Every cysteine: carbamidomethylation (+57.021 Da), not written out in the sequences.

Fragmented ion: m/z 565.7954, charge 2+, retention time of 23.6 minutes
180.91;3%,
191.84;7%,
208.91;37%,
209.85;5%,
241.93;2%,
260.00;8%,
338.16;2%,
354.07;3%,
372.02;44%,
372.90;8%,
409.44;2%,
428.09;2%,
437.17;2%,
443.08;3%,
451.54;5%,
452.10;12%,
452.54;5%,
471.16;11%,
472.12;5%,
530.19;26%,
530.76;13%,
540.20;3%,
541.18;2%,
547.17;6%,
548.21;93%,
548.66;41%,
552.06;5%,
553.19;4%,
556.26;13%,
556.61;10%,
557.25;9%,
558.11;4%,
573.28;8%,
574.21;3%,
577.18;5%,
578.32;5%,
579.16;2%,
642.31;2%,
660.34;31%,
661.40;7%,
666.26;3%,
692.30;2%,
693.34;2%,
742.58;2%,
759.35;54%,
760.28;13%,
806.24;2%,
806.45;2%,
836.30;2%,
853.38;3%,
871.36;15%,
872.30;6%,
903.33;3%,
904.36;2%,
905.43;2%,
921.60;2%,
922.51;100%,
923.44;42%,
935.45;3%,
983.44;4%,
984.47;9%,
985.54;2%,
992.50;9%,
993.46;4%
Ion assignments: 260.00 [y2], 573.28 [y5], 660.34 [y6], 759.35 [y7], 922.51 [y8], 530.76 [y9++], 208.91 [b2], 372.02 [b3], 471.16 [b4], 871.36 [b8], 984.47 [b9], 556.26 [y5-NH3], 642.31 [y6-H2O], 354.07 [b3-H2O], 540.20 [b5-H2O], 853.38 [b8-H2O], 556.61 [precursor-H2O++], 372.90 [b3 isotope], 574.21 [y5 isotope], 661.40 [y6 isotope], 760.28 [y7 isotope], 872.30 [b8 isotope], 923.44 [y8 isotope], 985.54 [b9 isotope]
Suggested sequence: AHYVSPSEIK
Confidence in the match: confident, 99%
Chemical formula: C51H79N13O16 | Calculated mass: 1129.5768 Da | Precursor mass error: -0.5 ppm | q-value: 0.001 | Order not fixed by the main ion series: P6-E8

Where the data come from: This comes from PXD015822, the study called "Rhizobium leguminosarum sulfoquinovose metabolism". The analysed material came from Rhizobium cf. leguminosarum. Sample details: material: whole cell lysate; treatment: sulfoquinovose. Protein digestion was performed with trypsin. For these measurements the instrument was LTQ Orbitrap Elite and fragmentation was done by CID. MS2 resolution: low (0.5 m/z tolerance).